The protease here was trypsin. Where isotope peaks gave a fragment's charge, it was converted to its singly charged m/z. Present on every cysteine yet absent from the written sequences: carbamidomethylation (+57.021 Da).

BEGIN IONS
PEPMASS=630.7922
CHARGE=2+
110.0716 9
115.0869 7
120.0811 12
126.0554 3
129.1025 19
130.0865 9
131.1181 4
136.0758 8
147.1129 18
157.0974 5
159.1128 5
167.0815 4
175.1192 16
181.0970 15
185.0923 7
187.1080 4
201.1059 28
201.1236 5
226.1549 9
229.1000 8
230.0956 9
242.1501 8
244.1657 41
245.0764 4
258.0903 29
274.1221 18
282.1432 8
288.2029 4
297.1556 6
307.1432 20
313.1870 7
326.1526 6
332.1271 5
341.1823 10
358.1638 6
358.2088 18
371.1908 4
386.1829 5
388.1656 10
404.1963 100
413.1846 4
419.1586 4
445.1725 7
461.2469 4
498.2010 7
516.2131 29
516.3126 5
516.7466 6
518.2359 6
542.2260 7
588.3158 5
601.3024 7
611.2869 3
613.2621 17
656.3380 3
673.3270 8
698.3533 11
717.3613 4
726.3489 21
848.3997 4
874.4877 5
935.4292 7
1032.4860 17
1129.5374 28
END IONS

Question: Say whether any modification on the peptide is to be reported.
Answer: No, nothing to report.

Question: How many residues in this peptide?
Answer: Number of residues: 11.

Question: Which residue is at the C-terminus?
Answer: Lysine, symbol K.

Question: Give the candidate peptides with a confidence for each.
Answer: MPPSMEAIPCK (confidence 0.99)

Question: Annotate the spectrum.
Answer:
129.10  y1-H2O
130.09  y1-NH3
147.11  y1
201.11  a2
229.10  b2
282.14  internal PPS
307.14  y2
326.15  b3
332.13  internal MEA
386.18  y3-H2O
404.20  y3
413.18  b4
419.16  internal SMEA
445.17  internal PSME
516.21  internal PSMEA
516.75  y9(2+)
542.23  internal PPSME
588.32  y5
613.26  internal PPSMEA
717.36  y6
848.40  y7
935.43  y8
1032.49  y9
1129.54  y10

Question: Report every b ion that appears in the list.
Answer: b2, b3 and b4.

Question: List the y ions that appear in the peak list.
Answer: y1, y2, y3, y5, y6, y7, y8, y9 and y10.

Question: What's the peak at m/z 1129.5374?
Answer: m/z 1129.5374: y10, the last 10 residues (PPSMEAIPCK), charge 1+.

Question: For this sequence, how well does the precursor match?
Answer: Compared with the calculated m/z (630.7929), the error amounts to -1.1 ppm.